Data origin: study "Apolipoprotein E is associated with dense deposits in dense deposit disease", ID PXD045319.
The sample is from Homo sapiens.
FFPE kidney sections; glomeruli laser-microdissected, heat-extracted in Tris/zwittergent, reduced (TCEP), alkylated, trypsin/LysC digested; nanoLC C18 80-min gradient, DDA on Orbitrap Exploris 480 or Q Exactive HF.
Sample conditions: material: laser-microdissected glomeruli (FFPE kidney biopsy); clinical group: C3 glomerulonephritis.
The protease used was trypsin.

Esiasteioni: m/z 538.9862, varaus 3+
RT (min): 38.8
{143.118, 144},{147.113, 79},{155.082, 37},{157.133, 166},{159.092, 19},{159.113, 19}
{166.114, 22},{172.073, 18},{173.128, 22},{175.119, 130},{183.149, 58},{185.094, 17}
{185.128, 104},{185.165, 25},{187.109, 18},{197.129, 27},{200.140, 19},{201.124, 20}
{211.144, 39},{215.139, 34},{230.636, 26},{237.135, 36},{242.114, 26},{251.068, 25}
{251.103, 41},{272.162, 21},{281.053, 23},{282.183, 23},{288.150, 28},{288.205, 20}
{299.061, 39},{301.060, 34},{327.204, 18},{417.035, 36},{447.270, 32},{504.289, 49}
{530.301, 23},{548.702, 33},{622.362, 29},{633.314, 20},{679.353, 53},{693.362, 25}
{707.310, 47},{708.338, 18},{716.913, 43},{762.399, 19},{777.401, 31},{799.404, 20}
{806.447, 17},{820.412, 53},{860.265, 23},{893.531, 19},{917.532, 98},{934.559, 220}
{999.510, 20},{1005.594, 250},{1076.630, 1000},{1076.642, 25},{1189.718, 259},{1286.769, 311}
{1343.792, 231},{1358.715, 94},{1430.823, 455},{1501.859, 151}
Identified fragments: y1+ +R (175.119), y2+ +L (288.205), y8+ (934.559), y9+ +A (1005.594), y10+ +A (1076.630), y11+ +L (1189.718), y12+ +P (1286.769), y13+ +G (1343.792), y14+ +S (1430.823), y15+ +A (1501.859), b2+ +LA (185.128), b3+ +S (272.162), y8-NH3+ (917.532), y10-NH3++ (530.301), a2+ (157.133), int. GP (155.082), int. PL-CO (183.149), int. PL (211.144), int. SGP (242.114), int. PLA (282.183)
Proposed peptide: LASGPLAAPAQPRPLR
Est. probability: 99%
PTMs: none | Mass error: +0.1 ppm | Intensity explained: 71% | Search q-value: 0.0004 | From protein: Rho guanine nucleotide exchange factor 17 (ARHGEF17, Q96PE2) | Location: 61-76 | Organism: Homo sapiens | Neutral mass: 1613.937 Da